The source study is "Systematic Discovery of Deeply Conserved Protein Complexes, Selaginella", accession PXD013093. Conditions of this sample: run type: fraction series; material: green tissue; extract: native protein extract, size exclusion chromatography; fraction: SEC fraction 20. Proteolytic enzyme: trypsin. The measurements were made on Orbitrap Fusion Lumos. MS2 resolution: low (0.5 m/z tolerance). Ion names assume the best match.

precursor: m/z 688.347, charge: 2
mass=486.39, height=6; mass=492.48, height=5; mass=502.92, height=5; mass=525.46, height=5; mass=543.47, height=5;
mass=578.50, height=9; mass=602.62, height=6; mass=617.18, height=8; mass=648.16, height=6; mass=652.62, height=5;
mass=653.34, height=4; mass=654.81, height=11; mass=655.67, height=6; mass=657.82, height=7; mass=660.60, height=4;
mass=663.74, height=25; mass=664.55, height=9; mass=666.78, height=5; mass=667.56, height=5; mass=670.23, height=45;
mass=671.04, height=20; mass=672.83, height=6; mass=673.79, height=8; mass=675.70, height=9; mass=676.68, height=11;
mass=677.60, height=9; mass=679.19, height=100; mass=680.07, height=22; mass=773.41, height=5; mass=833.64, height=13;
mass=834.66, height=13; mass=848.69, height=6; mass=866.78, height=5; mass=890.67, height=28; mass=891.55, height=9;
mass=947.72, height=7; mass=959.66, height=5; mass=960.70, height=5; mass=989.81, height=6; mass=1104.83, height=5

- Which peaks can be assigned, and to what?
  y4 at 492.48, y7 +PLM at 833.64, y8 +G at 890.67, y9 +V at 989.81, y10 +D at 1104.83, y11++ +V at 602.62, b5 at 486.39, b6 +G at 543.47, b6-H2O at 525.46, precursor-H2O++ at 679.19, y8 iso1 at 891.55

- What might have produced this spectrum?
  ATVDVGPLMSETR
P(correct): 99%

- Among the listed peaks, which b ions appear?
  b5 and b6.

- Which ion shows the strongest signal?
  It is precursor-H2O++ at m/z 679.19: the whole peptide after loss of water.